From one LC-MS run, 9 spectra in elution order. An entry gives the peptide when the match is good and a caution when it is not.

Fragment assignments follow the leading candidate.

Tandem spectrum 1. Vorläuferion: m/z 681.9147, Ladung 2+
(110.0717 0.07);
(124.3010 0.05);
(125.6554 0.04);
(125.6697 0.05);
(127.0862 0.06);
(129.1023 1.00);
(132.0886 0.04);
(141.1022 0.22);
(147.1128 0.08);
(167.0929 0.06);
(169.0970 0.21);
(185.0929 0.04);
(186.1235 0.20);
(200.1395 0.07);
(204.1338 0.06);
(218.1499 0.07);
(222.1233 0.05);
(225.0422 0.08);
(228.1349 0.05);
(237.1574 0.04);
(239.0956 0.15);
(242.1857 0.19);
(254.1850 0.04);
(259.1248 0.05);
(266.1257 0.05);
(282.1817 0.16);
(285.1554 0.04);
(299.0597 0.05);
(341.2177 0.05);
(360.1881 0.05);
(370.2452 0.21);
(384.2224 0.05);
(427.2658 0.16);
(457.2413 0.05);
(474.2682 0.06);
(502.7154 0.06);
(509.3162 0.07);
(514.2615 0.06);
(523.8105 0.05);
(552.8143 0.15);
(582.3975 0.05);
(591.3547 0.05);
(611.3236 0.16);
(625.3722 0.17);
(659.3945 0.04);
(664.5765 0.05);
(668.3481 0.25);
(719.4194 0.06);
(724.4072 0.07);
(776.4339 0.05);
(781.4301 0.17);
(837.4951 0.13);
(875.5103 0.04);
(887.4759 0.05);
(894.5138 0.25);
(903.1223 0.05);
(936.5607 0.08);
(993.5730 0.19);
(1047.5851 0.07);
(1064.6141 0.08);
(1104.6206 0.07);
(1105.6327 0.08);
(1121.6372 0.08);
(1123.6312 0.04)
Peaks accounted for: y(1) 147.11; y(2) 218.15; y(4) 474.27; y(5) 668.35; y(6) 781.43; y(7) 894.51; y(8) 993.57; y(9) 1121.64; y(10)++ 625.37; b(2) 242.19; b(3) 370.25; b(5) 582.40; b(8)++ 509.32; y(1)-H2O 129.10; y(2)-H2O 200.14; y(4)-NH3 457.24; y(9)-NH3 1104.62; y(9)-NH3++ 552.81; int. QVL 341.22; Imm-H 110.07; y(9)-NH3 13C 1105.63
Suggested sequence: LKQVLLH[Carbamidomethyl]QQAK
Assignment confidence: moderate
Neutral mass: 1361.815 Da

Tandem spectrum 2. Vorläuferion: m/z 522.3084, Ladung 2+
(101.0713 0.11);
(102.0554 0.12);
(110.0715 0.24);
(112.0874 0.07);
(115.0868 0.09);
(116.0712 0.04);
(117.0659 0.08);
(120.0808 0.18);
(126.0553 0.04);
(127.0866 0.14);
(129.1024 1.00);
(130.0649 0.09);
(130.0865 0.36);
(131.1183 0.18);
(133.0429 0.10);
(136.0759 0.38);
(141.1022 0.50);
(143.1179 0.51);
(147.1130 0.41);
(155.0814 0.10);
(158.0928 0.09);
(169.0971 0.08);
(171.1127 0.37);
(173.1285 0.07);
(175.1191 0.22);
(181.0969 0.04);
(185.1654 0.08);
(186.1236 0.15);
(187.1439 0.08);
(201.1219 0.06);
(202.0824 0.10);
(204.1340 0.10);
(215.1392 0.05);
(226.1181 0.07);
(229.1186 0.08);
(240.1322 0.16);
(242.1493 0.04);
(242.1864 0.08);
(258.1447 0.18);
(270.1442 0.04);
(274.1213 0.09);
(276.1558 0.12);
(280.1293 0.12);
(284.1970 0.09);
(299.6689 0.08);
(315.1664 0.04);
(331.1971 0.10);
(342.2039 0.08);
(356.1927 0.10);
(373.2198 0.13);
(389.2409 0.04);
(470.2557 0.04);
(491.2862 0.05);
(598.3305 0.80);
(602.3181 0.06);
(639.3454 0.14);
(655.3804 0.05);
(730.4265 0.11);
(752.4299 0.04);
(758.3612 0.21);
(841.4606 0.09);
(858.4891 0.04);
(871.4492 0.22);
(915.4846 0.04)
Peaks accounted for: y(1) 147.11; y(2) 276.16; y(3) 389.24; y(6) 730.43; y(7) 858.49; b(5) 655.38; y(1)-H2O 129.10; y(1)-NH3 130.09; y(2)-H2O 258.14; y(7)-NH3 841.46; Imm-Q 101.07; Imm-E 102.06
Suggested sequence: K[Carbamidomethyl]QLVEIEK
Assignment confidence: weak
Could also be: [Carbamidomethyl]-KQLVEIEK (very weak)
Neutral mass: 1042.602 Da

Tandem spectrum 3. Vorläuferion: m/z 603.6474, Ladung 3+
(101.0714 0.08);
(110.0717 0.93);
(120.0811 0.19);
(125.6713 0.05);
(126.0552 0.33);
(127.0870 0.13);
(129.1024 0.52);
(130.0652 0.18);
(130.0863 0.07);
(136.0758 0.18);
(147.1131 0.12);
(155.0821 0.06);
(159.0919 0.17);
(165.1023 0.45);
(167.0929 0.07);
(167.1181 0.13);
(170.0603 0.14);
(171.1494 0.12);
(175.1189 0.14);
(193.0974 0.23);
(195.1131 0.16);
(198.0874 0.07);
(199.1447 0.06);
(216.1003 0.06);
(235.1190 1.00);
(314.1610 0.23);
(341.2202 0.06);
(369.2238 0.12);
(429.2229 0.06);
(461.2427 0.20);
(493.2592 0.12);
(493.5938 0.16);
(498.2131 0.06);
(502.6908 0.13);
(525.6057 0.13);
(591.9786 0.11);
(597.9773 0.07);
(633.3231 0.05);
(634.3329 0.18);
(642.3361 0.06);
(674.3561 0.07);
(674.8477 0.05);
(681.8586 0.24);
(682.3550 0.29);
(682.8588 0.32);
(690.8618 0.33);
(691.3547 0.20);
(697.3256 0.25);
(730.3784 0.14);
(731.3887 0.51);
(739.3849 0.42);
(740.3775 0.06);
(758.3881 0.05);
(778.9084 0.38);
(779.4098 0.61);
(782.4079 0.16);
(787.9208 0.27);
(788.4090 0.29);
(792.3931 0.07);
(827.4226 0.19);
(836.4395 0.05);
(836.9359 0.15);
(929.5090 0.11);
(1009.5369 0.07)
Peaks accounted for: y(1) 175.12; y(3) 369.22; y(10)++ 634.33; y(11)++ 690.86; y(12)++ 739.38; y(12)+++ 493.26; y(13)++ 787.92; y(14)++ 836.44; b(2) 235.12; b(4) 429.22; y(11)-NH3++ 682.36; y(13)-NH3++ 779.41; b(3)-H2O 314.16; precursor-NH3+++ 597.98; int. PP[Oxidation]PFQN 697.33; Imm-Q 101.07; Imm-H 110.07; Imm-F 120.08; y(12)+++ 13C 493.59; y(11)-NH3++ 13C 682.86
Suggested sequence: HPPPP[Oxidation]PFQNQQRPPR
Assignment confidence: very weak
Could also be: HPPPPP[Oxidation]FQNQQRPPR (very weak)
Neutral mass: 1807.920 Da

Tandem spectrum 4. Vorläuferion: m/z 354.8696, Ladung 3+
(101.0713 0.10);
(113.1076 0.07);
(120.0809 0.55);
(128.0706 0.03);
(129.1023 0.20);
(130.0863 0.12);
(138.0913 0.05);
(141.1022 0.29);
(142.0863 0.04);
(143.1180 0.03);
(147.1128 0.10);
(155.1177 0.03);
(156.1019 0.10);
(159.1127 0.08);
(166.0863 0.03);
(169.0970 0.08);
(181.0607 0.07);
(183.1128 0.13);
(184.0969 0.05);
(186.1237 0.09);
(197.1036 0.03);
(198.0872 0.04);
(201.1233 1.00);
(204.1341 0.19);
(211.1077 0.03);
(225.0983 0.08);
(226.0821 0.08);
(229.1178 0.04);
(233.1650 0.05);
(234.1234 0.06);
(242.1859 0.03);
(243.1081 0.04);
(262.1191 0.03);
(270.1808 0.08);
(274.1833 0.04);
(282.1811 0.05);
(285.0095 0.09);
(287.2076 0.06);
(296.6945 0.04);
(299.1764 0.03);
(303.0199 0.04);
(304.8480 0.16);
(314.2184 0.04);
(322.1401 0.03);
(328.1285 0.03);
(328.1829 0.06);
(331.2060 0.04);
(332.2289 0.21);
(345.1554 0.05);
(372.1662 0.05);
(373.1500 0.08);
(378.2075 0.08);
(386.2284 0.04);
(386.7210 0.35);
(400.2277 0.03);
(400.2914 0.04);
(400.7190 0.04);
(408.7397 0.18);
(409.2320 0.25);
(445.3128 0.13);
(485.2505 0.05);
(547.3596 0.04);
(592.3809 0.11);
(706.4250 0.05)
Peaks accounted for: y(1) 147.11; y(2) 332.23; y(3) 445.31; y(4) 592.38; y(4)++ 296.69; y(5) 706.43; b(2) 229.12; y(1)-H2O 129.10; y(1)-NH3 130.09; y(2)-H2O 314.22; y(6)-NH3++ 409.23; b(2)-H2O 211.11; a(2) 201.12; int. NF-CO 234.12; int. QN 243.11; int. NF 262.12; Imm-Q 101.07; Imm-F 120.08
Suggested sequence: DLQNFLK[Carbamidomethyl]K
Assignment confidence: moderate
Neutral mass: 1061.587 Da

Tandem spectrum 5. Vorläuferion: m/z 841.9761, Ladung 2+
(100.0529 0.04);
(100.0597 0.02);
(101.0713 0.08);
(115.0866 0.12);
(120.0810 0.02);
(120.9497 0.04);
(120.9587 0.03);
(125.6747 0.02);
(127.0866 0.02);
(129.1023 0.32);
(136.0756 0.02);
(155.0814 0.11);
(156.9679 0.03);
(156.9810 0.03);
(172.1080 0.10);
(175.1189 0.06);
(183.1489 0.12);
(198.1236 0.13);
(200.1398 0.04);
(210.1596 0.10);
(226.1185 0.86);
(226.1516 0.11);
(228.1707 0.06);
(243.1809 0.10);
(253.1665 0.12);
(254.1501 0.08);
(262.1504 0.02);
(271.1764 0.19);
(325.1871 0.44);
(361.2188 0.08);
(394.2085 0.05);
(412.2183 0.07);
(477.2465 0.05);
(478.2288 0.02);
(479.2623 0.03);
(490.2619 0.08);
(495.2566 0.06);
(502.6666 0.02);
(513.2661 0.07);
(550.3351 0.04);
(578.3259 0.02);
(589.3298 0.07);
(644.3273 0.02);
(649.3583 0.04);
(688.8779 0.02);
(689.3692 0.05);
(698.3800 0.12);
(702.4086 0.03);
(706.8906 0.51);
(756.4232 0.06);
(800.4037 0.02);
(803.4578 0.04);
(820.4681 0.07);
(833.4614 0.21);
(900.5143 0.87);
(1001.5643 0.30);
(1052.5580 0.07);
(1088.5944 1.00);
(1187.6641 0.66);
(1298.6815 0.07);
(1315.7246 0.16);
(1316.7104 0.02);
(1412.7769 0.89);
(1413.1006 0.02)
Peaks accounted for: y(1) 175.12; y(2) 262.15; y(3) 361.22; y(4) 490.26; y(5) 589.33; y(6) 702.41; y(7) 803.46; y(8) 900.51; y(9) 1001.56; y(10) 1088.59; y(11) 1187.66; y(12) 1315.72; y(13) 1412.78; y(13)++ 706.89; y(14)++ 756.42; b(1) 172.11; b(2) 271.18; y(12)-H2O++ 649.36; y(13)-NH3++ 698.38; b(2)-H2O 253.17; b(2)-NH3 254.15; b(4)-NH3 479.26; b(5)-NH3 578.33; a(2) 243.18; precursor-NH3++ 833.46; int. PQ-CO 198.12; int. PQ 226.12; int. VPQ 325.19; int. PQVS 412.22; int. PQVST 513.27; Imm-Q 101.07
Suggested sequence: [Carbamyl]-KVPQVSTPTLVEVSR
Assignment confidence: moderate
Could also be: K[Carbamyl]VPQVSTPTLVEVSR (very weak)
Neutral mass: 1681.938 Da

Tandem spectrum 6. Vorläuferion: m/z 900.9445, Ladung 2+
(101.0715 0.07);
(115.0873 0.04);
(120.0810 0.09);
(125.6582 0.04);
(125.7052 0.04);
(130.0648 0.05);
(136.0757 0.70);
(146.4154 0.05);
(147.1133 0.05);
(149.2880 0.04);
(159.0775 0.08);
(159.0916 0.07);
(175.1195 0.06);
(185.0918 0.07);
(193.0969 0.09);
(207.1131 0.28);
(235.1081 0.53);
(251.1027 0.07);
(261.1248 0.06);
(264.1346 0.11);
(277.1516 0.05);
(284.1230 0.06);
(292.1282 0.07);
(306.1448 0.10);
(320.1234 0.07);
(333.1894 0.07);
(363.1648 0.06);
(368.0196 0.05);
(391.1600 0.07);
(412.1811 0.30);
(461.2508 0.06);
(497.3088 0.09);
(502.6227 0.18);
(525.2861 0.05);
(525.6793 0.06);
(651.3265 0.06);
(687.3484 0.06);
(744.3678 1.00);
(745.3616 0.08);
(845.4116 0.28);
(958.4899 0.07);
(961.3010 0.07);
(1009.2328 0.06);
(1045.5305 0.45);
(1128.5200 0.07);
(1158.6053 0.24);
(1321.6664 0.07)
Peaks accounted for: y(1) 147.11; y(2) 333.19; y(3) 461.25; y(5) 744.37; y(6) 845.41; y(7) 958.49; y(8) 1045.53; y(9) 1158.61; y(10) 1321.67; b(2) 235.11; b(3) 306.14; a(2) 207.11; int. AS 159.08; int. SY 251.10; int. PE[Carbamidomethyl] 284.12; int. PE[Carbamidomethyl]Q 412.18; Imm-Q 101.07; Imm-Y 136.08; Imm-W 159.09
Suggested sequence: YAASSYLSLTPE[Carbamidomethyl]QWK
Assignment confidence: moderate
Neutral mass: 1799.874 Da

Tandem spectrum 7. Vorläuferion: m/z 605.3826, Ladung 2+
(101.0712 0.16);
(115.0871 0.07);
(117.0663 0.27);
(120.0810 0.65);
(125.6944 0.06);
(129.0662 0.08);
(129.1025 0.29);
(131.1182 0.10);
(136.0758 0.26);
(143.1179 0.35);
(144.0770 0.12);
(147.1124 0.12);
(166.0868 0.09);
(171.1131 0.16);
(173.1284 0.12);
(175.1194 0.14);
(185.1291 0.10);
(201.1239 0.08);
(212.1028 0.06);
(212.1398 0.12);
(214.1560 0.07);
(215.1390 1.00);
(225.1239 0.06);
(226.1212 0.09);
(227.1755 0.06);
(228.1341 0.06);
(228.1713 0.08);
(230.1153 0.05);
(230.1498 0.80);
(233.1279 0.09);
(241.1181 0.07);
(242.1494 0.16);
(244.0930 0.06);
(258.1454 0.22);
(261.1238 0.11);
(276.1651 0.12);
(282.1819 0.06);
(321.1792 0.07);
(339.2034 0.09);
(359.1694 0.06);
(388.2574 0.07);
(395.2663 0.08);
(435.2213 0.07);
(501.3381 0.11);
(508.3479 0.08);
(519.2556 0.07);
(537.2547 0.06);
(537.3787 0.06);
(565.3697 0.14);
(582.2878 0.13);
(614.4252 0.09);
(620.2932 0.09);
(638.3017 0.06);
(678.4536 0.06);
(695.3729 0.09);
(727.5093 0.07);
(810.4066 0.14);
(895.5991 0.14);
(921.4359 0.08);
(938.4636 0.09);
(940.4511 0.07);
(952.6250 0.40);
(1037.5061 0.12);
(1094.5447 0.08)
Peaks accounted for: y(1) 147.11; y(3) 388.26; y(4) 501.34; y(5) 614.43; y(6) 727.51; y(8) 895.60; y(9) 952.63; b(2) 258.15; y(1)-H2O 129.10; a(1) 117.07; a(2) 230.15; int. GPA 226.12; int. PAL 282.18; int. LGPA 339.20; int. PALL 395.27; int. PALLL 508.35; Imm-Q 101.07
Suggested sequence: [Carbamidomethyl]-SLGPALLLLQK
Assignment confidence: weak
Neutral mass: 1208.751 Da

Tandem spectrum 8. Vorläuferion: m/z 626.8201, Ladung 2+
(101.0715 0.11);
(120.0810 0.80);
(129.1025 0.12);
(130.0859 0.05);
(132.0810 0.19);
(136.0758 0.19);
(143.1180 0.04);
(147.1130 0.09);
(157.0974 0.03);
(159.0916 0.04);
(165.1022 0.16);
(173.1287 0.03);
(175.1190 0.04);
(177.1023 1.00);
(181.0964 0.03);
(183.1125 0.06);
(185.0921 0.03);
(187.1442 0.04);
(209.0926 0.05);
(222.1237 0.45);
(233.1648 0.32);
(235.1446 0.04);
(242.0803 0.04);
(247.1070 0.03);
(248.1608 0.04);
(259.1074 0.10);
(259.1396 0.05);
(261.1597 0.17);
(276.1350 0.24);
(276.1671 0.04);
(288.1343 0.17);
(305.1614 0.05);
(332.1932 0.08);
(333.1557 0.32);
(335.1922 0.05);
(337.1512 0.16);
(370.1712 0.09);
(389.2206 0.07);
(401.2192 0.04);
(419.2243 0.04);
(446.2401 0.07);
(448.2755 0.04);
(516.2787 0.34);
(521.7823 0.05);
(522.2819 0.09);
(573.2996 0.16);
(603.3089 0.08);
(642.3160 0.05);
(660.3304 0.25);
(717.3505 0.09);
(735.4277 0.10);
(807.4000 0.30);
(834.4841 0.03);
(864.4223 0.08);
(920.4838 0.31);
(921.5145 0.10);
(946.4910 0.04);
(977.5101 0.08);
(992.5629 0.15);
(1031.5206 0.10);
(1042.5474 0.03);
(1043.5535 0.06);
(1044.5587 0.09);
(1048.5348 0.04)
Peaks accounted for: y(1) 147.11; y(3) 332.19; y(4) 419.22; y(5) 516.28; y(6) 603.31; y(7) 660.33; y(8) 807.40; y(9) 920.48; y(10) 1048.53; b(2) 333.16; b(3) 446.24; y(1)-H2O 129.10; y(1)-NH3 130.09; y(7)-H2O 642.32; y(10)-NH3 1031.52; a(1) 177.10; a(2) 305.16; int. SP-CO 157.10; int. SP 185.09; int. LF-CO 233.16; int. LF 261.16; int. PSGQ 370.17; int. QLF 389.22; Imm-Q 101.07; Imm-F 120.08
Suggested sequence: [Carbamidomethyl]-FQLFGSPSGQK
Assignment confidence: strong
Calculated monoisotopic mass: 1251.6248 Da; Share of listed intensity explained: 58%; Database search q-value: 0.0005; Source protein: Lactotransferrin (LTF, P02788); Protein positions: 305-315; Organism: Homo sapiens; Neutral mass: 1251.626 Da

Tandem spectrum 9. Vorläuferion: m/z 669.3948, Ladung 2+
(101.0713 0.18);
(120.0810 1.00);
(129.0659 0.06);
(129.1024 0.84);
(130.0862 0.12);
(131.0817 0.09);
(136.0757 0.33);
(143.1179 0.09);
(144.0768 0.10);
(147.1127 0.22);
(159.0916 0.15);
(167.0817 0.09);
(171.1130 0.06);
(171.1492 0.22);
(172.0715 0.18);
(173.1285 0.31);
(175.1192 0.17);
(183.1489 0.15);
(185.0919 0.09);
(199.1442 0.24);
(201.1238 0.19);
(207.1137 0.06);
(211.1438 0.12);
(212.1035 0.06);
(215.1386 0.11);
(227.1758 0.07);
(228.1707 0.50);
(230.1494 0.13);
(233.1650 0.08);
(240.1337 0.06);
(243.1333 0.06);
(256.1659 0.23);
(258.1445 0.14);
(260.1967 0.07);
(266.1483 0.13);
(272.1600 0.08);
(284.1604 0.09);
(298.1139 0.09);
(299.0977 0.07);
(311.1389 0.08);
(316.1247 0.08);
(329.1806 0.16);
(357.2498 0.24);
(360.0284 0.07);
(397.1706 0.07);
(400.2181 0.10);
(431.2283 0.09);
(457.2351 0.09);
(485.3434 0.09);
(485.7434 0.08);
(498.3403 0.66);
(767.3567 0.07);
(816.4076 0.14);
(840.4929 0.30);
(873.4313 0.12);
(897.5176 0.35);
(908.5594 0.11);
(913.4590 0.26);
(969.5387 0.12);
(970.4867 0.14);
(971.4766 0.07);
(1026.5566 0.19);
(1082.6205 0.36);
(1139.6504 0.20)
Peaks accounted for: y(1) 175.12; y(4) 498.34; y(7) 840.49; y(8) 897.52; y(9) 1026.56; y(10) 1139.65; b(2) 199.14; a(2) 171.15
Suggested sequence: VVLEGGID[Carbamidomethyl]PILR
Assignment confidence: very weak
Neutral mass: 1336.775 Da

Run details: The study's record names Mycobacterium tuberculosis and Homo sapiens. The sample: extract: FASP tryptic digest. Digestion: trypsin. MS instrument: Q Exactive | fragmentation: HCD.